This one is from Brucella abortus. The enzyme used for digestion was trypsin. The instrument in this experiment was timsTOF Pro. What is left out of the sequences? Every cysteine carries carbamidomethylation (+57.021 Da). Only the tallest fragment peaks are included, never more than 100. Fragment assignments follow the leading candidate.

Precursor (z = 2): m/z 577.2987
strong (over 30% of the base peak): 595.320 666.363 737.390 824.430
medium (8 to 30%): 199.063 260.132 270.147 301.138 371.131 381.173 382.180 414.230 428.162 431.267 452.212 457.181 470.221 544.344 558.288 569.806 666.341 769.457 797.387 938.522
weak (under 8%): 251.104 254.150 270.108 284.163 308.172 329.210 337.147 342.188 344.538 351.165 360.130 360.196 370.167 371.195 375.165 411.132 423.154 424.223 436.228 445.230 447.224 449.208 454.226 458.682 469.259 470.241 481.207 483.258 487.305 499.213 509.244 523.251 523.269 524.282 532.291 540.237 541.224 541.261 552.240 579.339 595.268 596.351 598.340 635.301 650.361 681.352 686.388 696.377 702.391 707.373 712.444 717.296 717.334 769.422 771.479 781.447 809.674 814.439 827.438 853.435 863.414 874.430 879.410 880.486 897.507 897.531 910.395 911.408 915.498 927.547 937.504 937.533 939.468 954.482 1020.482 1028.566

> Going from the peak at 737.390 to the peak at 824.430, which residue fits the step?
The match is serine (S): gap 87.040, residue mass 87.032.

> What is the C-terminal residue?
R, arginine.

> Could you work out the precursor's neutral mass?
The m/z less the proton mass (1.00728), all multiplied by 2, is 1152.583 Da.

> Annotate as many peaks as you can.
524.282 y4; 595.320 y5; 666.363 y6; 737.390 y7; 824.430 y8; 937.504 y9; 469.259 y9 2+; 717.334 b8; 360.196 y7-H2O 2+; 470.221 b5-H2O; 541.261 b6-H2O

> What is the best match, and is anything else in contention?
ESISAAASYVR
Conf.: 99%

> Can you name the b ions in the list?
b8.

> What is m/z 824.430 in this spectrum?
The identity of the m/z 824.430 peak is y8: the last 8 residues (SAAASYVR), charge 1+.

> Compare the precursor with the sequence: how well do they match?
Theoretical m/z 577.2960; mass error +4.6 ppm.

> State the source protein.
Lon protease (lon, P0C113), residues 646 to 656.